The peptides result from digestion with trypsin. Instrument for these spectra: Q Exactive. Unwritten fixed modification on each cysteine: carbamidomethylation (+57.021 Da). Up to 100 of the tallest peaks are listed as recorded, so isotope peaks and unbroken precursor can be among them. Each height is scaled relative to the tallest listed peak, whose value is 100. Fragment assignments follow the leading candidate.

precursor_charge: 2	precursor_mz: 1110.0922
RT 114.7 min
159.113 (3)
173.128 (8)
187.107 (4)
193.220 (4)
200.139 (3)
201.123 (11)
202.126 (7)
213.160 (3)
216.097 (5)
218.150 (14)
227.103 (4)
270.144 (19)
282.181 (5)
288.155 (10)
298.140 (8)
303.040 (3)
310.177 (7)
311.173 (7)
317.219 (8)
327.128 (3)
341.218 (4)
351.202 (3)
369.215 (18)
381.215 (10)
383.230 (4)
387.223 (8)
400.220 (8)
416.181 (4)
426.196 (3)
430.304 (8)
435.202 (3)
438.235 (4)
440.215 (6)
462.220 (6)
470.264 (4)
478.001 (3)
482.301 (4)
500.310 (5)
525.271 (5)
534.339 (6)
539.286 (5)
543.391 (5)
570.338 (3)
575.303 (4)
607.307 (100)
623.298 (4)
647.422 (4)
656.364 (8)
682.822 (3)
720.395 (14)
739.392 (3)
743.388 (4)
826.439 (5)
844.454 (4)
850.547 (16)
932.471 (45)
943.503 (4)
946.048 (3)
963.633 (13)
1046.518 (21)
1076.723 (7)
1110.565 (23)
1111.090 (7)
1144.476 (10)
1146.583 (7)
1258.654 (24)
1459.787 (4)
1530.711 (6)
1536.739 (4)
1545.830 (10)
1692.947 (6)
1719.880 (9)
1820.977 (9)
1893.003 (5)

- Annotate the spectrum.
  * 607.307 = y5
* 932.471 = y8
* 1258.654 = y11
* 1046.518 = y9
* 270.144 = b3-H2O
* 369.215 = b4-H2O
* 720.395 = y6
* 201.123 = b2
* 1545.830 = y14
* 288.155 = b3
* 381.215 = y3
* 1719.880 = y16
* 1820.977 = b18-H2O
* 298.140 = int. PEA
* 387.223 = b4
* 656.364 = b7-H2O
* 173.128 = a2
* 310.177 = y2
* 311.173 = int. VNP
* 440.215 = int. NPDI
* 1893.003 = b19-NH3
* 500.310 = b5
* 227.103 = int. PE
* 482.301 = b5-H2O
* 844.454 = b9-H2O
* 943.503 = b10-H2O
* 743.388 = b8-H2O
* 187.107 = int. SV
* 159.113 = int. SV-CO
* 327.128 = int. NPD
* 426.196 = int. VNPD
* 213.160 = int. VL

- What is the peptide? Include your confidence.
  SLSVLSSSTVLVNPDIPEAYK
P(correct): 99%